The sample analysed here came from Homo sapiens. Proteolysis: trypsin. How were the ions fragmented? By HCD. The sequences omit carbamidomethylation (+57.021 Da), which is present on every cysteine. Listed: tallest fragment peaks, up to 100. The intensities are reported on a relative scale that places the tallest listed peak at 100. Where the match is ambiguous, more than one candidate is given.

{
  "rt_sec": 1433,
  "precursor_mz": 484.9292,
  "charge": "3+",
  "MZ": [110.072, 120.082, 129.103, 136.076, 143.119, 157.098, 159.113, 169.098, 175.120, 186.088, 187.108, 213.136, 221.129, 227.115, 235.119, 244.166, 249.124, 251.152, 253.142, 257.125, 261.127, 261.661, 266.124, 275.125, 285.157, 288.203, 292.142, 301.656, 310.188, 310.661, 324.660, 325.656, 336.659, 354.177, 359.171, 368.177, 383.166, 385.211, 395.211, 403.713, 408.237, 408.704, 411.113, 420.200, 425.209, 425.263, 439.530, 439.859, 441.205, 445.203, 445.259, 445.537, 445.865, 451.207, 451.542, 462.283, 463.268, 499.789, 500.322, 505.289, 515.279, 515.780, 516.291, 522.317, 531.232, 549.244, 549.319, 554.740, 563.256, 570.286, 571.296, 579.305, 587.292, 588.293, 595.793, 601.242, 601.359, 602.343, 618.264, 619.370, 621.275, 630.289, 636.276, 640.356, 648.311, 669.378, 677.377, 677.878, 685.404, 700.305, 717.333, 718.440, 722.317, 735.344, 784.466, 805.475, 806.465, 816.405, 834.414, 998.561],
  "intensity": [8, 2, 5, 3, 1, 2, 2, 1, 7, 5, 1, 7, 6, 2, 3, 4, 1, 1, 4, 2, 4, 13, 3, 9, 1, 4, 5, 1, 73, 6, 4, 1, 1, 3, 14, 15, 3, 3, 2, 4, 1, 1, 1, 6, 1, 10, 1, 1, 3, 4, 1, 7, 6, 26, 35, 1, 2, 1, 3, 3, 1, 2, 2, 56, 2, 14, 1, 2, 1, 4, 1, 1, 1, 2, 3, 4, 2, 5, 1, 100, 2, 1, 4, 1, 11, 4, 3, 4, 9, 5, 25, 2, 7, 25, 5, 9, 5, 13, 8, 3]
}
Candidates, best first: {"PGHQEVSVPPHLR": "very strong"}
Modifications: none
Chemical formula: C64H101N21O18
Mass error: +1.7 ppm
Share of listed intensity explained: 65%
Bond coverage: 10 of 12
Neutral mass: 1451.766 Da
Ions assigned:
y5	619.370
y5 2+	310.188
y4	522.317
b7-H2O	717.333
b7	735.344
b7 2+	368.177
b5	549.244
b7-H2O 2+	359.171
y4 2+	261.661
b8-H2O	816.405
b6	648.311
y3	425.263
b5 2+	275.125
y7	805.475
imm H	110.072
b8	834.414
y1	175.120
y3 2+	213.136
b4	420.200
y5-NH3	602.343
b3	292.142
b6 2+	324.660
y2	288.203
int PH	235.119
y4-NH3	505.289
int HQ	266.124
b5-H2O	531.232
y6	718.440
int VS-CO	159.113
b8-H2O 2+	408.704
int VS-H2O	169.098
int VS	187.108
int PPHL	445.259
int HL	251.152
y3-NH3	408.237